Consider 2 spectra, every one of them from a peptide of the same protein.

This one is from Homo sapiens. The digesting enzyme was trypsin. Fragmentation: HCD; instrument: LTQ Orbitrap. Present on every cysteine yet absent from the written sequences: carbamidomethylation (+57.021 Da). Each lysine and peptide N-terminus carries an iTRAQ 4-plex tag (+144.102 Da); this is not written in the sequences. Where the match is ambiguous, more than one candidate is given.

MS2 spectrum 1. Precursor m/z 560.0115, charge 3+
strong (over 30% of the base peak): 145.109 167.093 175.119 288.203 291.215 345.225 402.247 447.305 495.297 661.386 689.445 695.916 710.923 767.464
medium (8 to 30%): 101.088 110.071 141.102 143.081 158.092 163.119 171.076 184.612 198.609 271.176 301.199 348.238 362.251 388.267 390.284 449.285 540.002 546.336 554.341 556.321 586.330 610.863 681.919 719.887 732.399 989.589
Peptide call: LVTSKGDKELR
Confidence: 0.99
Labelled peaks: {"tag ion": 145.109, "y1-17": 158.092, "y1": 175.119, "y2-17": 271.176, "y2": 288.203, "y4^2": 345.225, "internal-KE": 402.247, "b7^2": 495.297, "parent-17^3": 554.341, "y8^2": 610.863, "y9^2": 661.386, "y4": 689.445, "b9^2": 695.916, "y10^2": 710.923, "b7": 989.589}

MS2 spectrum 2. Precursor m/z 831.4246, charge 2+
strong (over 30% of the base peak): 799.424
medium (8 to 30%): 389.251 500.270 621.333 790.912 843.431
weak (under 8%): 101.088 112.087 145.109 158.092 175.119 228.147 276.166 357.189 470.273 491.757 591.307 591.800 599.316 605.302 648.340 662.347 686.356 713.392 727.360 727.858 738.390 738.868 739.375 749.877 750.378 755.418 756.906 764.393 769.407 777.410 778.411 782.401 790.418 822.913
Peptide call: M(ox)ELERPGGNEITR
Confidence: 0.99
Labelled peaks: {"imm(R-17)": 112.087, "tag ion": 145.109, "y1-17": 158.092, "y1": 175.119, "y2": 276.166, "b2-64": 357.189, "y3": 389.251, "b3-64": 470.273, "y9-17^2": 491.757, "y9^2": 500.270, "b4-64": 599.316, "y11^2": 621.333, "b5-64": 755.418, "parent-64^2": 799.424, "parent-17^2": 822.913, "y8": 843.431}

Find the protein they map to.
Fibrinogen alpha chain (FGA, P02671).

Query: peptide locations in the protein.
MELERPGGNEITR (259-271), LVTSKGDKELR (433-443).

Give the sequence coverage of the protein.
Of 866 residues, they cover 24 (3%).